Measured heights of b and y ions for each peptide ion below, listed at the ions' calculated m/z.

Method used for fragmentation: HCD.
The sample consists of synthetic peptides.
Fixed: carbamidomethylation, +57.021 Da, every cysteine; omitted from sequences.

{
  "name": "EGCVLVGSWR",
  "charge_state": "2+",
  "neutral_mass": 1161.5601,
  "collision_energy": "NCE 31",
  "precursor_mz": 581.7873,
  "mzs": [505.252, 717.404, 604.320, 347.102, 816.473, 175.119, 448.230, 446.170, 559.254, 187.071],
  "intensities": [100, 99, 86, 33, 33, 11, 9, 7, 3, 2],
  "label": ["y4", "y6", "y5", "b3", "y7", "y1", "y3", "b4", "b5", "b2"]
}

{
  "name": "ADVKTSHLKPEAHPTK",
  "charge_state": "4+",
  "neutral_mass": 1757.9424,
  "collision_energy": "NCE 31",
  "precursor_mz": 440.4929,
  "mzs": [345.213, 779.405, 390.206, 491.944, 673.365, 449.246, 187.071, 524.967, 147.113, 563.309, 277.158, 248.160, 454.253, 472.253, 173.110, 553.309, 370.190, 603.828, 737.412, 510.795, 622.841, 739.373, 579.325, 707.875, 426.732, 386.552, 241.640, 490.780, 852.457, 682.352, 639.346, 415.563, 482.272, 515.282, 907.500, 1020.584, 258.145, 538.286, 340.866, 286.140],
  "intensities": [100, 53, 51, 50, 45, 42, 38, 33, 32, 29, 29, 27, 23, 21, 19, 19, 18, 17, 16, 16, 15, 13, 12, 11, 10, 10, 9, 9, 8, 8, 7, 6, 6, 6, 6, 5, 5, 4, 3, 3],
  "label": ["y3", "y7", "y7^2", "y13^3", "y12^2", "y12^3", "b2", "y14^3", "y1", "y15^3", "y5^2", "y2", "y8^2", "b13^3", "y3^2", "y5", "b7^2", "b11^2", "y13^2", "y9^2", "y11^2", "b7", "y10^2", "b13^2", "b8^2", "y10^3", "y4^2", "b9^2", "b8", "y6", "b12^2", "y11^3", "y4", "b5", "y8", "y9", "b5^2", "b15^3", "y9^3", "b3"]
}

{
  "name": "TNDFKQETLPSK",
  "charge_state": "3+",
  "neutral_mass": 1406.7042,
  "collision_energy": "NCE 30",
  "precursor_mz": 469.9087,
  "mzs": [331.198, 596.814, 653.836, 539.301, 216.098, 234.145, 465.766, 444.282, 147.113, 545.329, 802.430, 674.372, 166.102, 863.389, 478.193, 606.288, 964.437, 222.644, 734.347, 432.198, 1077.594, 482.722, 303.648, 401.719, 273.168, 367.677],
  "intensities": [100, 33, 26, 26, 17, 16, 16, 15, 15, 14, 13, 12, 4, 2, 2, 2, 1, 1, 1, 1, 1, 1, 1, 1, 1, 1],
  "label": ["y3", "y10^2", "y11^2", "y9^2", "b2", "y2", "y8^2", "y4", "y1", "y5", "y7", "y6", "y3^2", "b7", "b4", "b5", "b8", "y4^2", "b6", "b7^2", "y9", "b8^2", "b5^2", "y7^2", "y5^2", "b6^2"]
}

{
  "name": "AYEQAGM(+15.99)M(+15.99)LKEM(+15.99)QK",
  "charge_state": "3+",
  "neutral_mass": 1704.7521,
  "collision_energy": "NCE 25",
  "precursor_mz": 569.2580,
  "mzs": [736.333, 607.783, 671.812, 572.264, 235.108, 364.150, 563.246, 817.865, 492.209, 543.753, 470.236, 147.113, 422.207, 551.249, 679.344],
  "intensities": [100, 52, 46, 40, 35, 9, 9, 5, 4, 3, 2, 1, 1, 1, 1],
  "label": ["y12^2", "y10^2", "y11^2", "y9^2", "b2", "b3", "b5", "y13^2", "b4", "y8^2", "y7^2", "y1", "y3", "y4", "y5"]
}

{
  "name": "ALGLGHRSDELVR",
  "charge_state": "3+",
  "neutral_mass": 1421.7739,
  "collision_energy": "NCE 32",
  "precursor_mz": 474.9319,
  "mzs": [619.834, 534.781, 591.323, 676.376, 185.128, 175.119, 516.314, 242.150, 506.270, 387.271, 718.373, 437.741, 274.187, 631.341, 518.762, 624.838, 575.304, 454.241],
  "intensities": [100, 23, 8, 8, 6, 5, 5, 4, 3, 2, 2, 1, 1, 1, 1, 1, 1, 1],
  "label": ["y11^2", "y9^2", "y10^2", "y12^2", "b2", "y1", "y4", "b3", "y8^2", "y3", "y6", "y7^2", "y2", "y5", "b10^2", "b12^2", "b11^2", "b9^2"]
}